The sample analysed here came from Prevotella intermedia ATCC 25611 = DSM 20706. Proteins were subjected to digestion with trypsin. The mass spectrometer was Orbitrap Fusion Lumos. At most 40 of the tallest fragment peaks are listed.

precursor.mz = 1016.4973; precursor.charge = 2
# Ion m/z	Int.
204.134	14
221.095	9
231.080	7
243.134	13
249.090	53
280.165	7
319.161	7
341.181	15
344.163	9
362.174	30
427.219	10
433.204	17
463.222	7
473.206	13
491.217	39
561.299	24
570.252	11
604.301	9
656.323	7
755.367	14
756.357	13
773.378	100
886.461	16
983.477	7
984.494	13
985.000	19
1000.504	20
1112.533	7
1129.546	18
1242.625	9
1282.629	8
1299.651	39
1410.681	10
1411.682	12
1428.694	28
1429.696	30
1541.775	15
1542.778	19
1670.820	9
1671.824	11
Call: M[+15.9949]TLEIEGLENLPDKNDGK 99%
Mods: oxidation on M1; Chemical formula: C85H142N22O33S; Calculated monoisotopic mass: 2030.9830 Da; Error: -1.5 ppm; Explained intensity: 97%; Measured neutral mass: 2030.980 Da; Stretches of unproven order: M1-T2, P12-D13, G17-K18
Assignments: y2 204.134, y3 319.161, y4 433.204, y5 561.299, y7 773.378, y8 886.461, y9 1000.504, y10 1129.546, y11 1242.625, y12 1299.651, y13 1428.694, y14 1541.775, y15 1670.820, b2 249.090, b3 362.174, b4 491.217, b5 604.301, y7-H2O 755.367, y7-NH3 756.357, y9-NH3 983.477, y12-NH3 1282.629, y13-H2O 1410.681, b2-H2O 231.080, b3-H2O 344.163, b4-CH4SO 427.219, b4-H2O 473.206, a2 221.095, a4 463.222, parent-CH4SO++ 984.494, internal LE 243.134, internal PDK 341.181, internal PDKND 570.252, parent-CH4SO++ 13C 985.000, y13-H2O 13C 1411.682, y13 13C 1429.696, y14 13C 1542.778, y15 13C 1671.824